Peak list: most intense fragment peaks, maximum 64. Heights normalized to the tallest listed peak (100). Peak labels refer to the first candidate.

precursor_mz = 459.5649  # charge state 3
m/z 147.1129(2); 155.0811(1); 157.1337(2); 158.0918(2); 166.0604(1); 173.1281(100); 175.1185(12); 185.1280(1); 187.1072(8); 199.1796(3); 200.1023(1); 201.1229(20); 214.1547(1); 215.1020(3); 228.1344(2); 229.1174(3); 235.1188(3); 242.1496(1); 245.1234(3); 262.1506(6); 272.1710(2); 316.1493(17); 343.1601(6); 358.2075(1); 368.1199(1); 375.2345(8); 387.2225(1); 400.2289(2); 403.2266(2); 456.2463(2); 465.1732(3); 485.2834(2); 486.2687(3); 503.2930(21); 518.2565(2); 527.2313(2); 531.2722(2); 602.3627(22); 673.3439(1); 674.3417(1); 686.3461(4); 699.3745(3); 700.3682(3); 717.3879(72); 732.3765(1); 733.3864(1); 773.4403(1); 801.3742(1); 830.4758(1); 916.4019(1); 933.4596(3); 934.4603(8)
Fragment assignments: 158.0918: y1-17 | 175.1185: y1 | 199.1796: a2 | 403.2266: y3 | 518.2565: y4 | 527.2313: y9^2 | 686.3461: y6 | 801.3742: y7 | 916.4019: y8
Putative IDs:
  ILPHDDPADIDR, probability 90%
Molecular formula: C59H93N17O21 | Calculated mass: 1375.6732 Da | Precursor error: -0.2 ppm | Protein: Peptidase M20 dimerisation domain-containing protein (Rmet_3665, Q1LH39) | Protein's organism: Cupriavidus metallidurans | Measured neutral mass: 1375.673 Da | Stretches of unproven order: I1-P3, P7-A8, I10-D11

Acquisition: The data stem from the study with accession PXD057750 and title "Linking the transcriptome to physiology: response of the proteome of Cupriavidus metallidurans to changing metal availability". Species sampled: Cupriavidus metallidurans CH34. The sample: medium: Tris-buffered mineral salt medium with sodium gluconate. Enzyme: trypsin. Instrument: Orbitrap Exploris 480 (fragmentation by HCD).